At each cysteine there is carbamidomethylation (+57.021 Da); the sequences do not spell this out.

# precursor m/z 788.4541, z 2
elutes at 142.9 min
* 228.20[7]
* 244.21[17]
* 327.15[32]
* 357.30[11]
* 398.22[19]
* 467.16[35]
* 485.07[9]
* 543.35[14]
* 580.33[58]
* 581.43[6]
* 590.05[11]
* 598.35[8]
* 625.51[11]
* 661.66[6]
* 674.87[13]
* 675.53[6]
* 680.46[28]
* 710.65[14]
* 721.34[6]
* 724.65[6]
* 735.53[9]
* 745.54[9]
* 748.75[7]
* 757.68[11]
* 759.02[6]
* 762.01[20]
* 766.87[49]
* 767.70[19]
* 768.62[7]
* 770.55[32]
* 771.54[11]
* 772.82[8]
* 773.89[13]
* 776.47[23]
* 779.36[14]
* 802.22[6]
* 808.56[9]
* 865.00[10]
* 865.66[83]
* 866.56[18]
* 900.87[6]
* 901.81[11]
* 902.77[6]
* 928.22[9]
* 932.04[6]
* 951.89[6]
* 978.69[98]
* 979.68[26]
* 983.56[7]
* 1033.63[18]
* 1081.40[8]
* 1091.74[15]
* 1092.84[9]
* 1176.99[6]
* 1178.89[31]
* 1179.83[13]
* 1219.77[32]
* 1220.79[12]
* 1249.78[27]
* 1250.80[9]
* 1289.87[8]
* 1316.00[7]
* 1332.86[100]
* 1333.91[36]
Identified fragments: 244.21 y2, 357.30 y3, 543.35 y4, 680.46 y5, 808.56 y6, 865.66 y7, 978.69 y8, 1091.74 y9, 1178.89 y10, 590.05 y10^2, 1249.78 y11, 625.51 y11^2, 674.87 y12^2, 710.65 y13^2, 228.20 b2, 327.15 b3, 398.22 b4, 598.35 b6, 1033.63 b10, 1219.77 b11, 1332.86 b12, 580.33 b6-H2O, 779.36 precursor-H2O^2, 581.43 b6-H2O+i, 866.56 y7+i, 979.68 y8+i, 1092.84 y9+i, 1179.83 y10+i, 1220.79 b11+i, 1250.80 y11+i, 1333.91 b12+i
Proposed peptide: [Carbamyl]-LAVASIIGQHWLPK - probable
Chemical formula: C74H118N20O18 | Error: +0.2 ppm | Bonds covered: 12 of 13 | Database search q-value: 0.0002 | Protein match: Uncharacterized HTH-type transcriptional regulator YkuM (ykuM, O34827) | Position in protein: 95-108 | Order not shown by the fragments: P13-K14

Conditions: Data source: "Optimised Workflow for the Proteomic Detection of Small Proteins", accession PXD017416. Organism: Bacillus subtilis subsp. subtilis str. 168. Experimental condition: strain: 168 trp+; material: cells; extract: Lys-C digest; method: LTQ Orbitrap Elite, CID. Fragmentation type: CID. Fragment masses are of low resolution, good to about 0.5 m/z.